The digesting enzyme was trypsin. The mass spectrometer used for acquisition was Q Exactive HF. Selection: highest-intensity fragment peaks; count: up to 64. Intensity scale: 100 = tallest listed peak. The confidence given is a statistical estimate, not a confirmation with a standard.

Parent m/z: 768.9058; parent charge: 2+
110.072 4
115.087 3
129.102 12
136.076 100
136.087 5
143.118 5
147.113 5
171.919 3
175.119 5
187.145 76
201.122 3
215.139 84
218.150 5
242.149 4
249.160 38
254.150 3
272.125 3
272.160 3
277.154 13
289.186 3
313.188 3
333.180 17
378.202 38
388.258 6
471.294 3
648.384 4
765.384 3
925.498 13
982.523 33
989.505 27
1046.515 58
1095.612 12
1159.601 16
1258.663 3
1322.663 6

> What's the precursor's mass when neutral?
M = (m/z − 1.00728) × 2 = 1535.797 Da.

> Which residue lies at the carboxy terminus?
K, lysine.

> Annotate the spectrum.
y1-H2O at 129.102; imm(Y) at 136.076; y1 at 147.113; a2 at 187.145; y2-NH3 at 201.122; b2 at 215.139; y2 at 218.150; internal-VAA at 242.149; internal-LY-CO at 249.160; y3-NH3 at 272.160; internal-LY at 277.154; y3 at 289.186; b3 at 378.202; y4 at 388.258; y5-CH4SO at 471.294; y6 at 648.384; y9-CH4SO at 925.498; y10-CH4SO at 982.523; y9 at 989.505; y10 at 1046.515; y11-CH4SO at 1095.612; y11 at 1159.601; y12-CH4SO at 1258.663; y12 at 1322.663

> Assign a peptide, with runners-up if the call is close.
TLYLGPDELM(+15.99)VAAK
Est. probability: 99%

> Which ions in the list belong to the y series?
y1, y2, y3, y4, y6, y9, y10, y11 and y12.

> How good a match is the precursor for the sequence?
Taking 768.9025 as the calculated m/z, the error equals +4.2 ppm.